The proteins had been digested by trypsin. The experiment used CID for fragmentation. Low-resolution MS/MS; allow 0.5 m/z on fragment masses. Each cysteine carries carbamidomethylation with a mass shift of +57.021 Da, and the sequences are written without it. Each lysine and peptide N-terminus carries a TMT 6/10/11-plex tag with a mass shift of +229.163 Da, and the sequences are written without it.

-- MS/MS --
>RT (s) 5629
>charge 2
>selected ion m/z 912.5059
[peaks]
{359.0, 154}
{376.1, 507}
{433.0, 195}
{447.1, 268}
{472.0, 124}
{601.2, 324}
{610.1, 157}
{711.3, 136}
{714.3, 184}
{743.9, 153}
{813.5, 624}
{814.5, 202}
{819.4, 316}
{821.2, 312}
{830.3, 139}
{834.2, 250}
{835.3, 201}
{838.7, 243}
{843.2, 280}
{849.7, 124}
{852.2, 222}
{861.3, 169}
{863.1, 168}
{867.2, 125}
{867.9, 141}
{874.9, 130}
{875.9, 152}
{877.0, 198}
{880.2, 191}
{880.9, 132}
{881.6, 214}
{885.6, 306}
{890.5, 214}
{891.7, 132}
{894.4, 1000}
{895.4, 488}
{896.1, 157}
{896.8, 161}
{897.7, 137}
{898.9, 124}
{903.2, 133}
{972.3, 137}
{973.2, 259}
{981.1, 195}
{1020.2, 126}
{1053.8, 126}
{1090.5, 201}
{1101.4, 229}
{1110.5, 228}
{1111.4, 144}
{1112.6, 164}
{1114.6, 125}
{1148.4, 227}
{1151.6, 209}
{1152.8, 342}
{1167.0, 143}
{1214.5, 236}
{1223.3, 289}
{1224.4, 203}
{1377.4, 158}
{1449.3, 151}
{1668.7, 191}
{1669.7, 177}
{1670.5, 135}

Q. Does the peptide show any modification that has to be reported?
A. No reportable modification.

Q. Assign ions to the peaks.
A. 359.0: b1+, 376.1: y1+, 447.1: y2+, 472.0: b2+, 601.2: b3+, 610.1: y3+, 714.3: b4+, 852.2: y5+, 972.3: b6+, 1101.4: b7+, 1110.5: y7+, 1111.4: y7+ 13C, 1214.5: b8+

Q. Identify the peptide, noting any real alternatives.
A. ELELEEELYAK [0.99]

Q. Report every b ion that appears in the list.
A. b1, b2, b3, b4, b6, b7 and b8.

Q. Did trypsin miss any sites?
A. No.

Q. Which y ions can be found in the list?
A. y1, y2, y3, y5 and y7.